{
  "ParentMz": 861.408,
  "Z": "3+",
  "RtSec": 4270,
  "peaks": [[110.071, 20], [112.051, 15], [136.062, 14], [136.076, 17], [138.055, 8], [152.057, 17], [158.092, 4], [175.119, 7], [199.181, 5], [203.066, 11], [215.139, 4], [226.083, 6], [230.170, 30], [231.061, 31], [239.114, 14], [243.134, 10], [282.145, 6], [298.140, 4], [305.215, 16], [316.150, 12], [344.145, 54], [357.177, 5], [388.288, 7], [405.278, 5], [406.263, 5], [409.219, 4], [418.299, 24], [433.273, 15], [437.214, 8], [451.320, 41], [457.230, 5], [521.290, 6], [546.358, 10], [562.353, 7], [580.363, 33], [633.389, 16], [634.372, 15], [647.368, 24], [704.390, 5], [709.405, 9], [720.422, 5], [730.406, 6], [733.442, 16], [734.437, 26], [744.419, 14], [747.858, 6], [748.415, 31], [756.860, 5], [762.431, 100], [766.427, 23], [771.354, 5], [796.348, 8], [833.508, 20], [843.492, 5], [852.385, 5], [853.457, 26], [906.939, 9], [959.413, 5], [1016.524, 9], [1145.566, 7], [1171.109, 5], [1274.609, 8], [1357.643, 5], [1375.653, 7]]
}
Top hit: DDIIENAPTTHTEEYSGEEK[+304.2071] (99%)
Modifications: a TMTpro tag on K20 | Molecular formula: C103[13C]7H169N25[15N]2O44 | Theoretical neutral mass: 2581.1992 Da | Explained intensity: 47% | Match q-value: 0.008 | Source protein: Protein arginine N-methyltransferase 5 (PRMT5, O14744) | Protein positions: 165-184 | Taxon: Homo sapiens | Neutral mass: 2581.202 Da
Identified fragments:
344.145,b3
451.320,y1
580.363,y2
231.061,b2
748.415,y4-H2O
853.457,y5
766.427,y4
110.071,imm H
136.076,imm Y
305.215,cleaved tag
239.114,TH internal
316.150,a3
203.066,a2
243.134,IE internal
709.405,y3
1016.524,y6
437.214,PTTH internal
1274.609,y8
1375.653,y9
562.353,y2-H2O
1145.566,y7
747.858,y10-H2O(2+)
357.177,IEN internal
756.860,y10(2+)
457.230,b4
771.354,b7
1357.643,y9-H2O
215.139,IE-CO internal

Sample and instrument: organism=Homo sapiens. Protein cleavage by trypsin. Recorded with HCD fragmentation (instrument: Orbitrap Exploris 480).